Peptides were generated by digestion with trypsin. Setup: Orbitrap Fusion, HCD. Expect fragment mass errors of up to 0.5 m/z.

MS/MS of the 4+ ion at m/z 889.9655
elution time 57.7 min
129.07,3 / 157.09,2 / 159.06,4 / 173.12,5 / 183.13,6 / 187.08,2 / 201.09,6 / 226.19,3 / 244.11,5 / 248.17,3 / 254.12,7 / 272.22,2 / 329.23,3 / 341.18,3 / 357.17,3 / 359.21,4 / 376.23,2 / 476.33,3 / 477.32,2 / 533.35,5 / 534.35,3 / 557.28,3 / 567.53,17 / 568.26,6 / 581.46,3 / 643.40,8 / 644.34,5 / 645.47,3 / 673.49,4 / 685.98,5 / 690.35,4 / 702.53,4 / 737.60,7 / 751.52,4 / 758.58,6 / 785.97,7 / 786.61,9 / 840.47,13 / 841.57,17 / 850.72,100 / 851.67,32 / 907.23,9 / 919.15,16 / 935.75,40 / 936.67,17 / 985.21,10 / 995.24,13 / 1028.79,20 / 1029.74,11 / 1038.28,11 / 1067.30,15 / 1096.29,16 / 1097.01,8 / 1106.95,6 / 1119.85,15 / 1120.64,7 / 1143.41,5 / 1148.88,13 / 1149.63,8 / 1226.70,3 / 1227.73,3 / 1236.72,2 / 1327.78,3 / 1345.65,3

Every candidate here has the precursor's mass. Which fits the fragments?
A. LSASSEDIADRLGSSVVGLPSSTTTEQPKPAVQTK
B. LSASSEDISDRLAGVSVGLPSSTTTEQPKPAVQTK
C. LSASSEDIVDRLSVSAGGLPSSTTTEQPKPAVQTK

LSASSEDISDRLAGVSVGLPSSTTTEQPKPAVQTK, option B. Matches among the b and y ions: 25 for A, 32 for B and 23 for C.

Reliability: 99%
Identified fragments:
- 248.17: y2+
- 376.23: y3+
- 643.40: y6+
- 1226.70: y11+
- 758.58: y14++
- 850.72: y16++
- 907.23: y17++
- 935.75: y18++
- 985.21: y19++
- 1028.79: y20++
- 919.15: y27+++
- 995.24: y29+++
- 1038.28: y30+++
- 1067.30: y31+++
- 1096.29: y32+++
- 1119.85: y33+++
- 1148.88: y34+++
- 201.09: b2+
- 272.22: b3+
- 690.35: b7+
- 581.46: b11++
- 1345.65: b13+
- 673.49: b13++
- 751.52: b15++
- 129.07: y1-H2O+
- 183.13: b2-H2O+
- 254.12: b3-H2O+
- 341.18: b4-H2O+
- 557.28: b6-H2O+
- 173.12: a2+
- 244.11: a3+
- 1227.73: y11+ 13C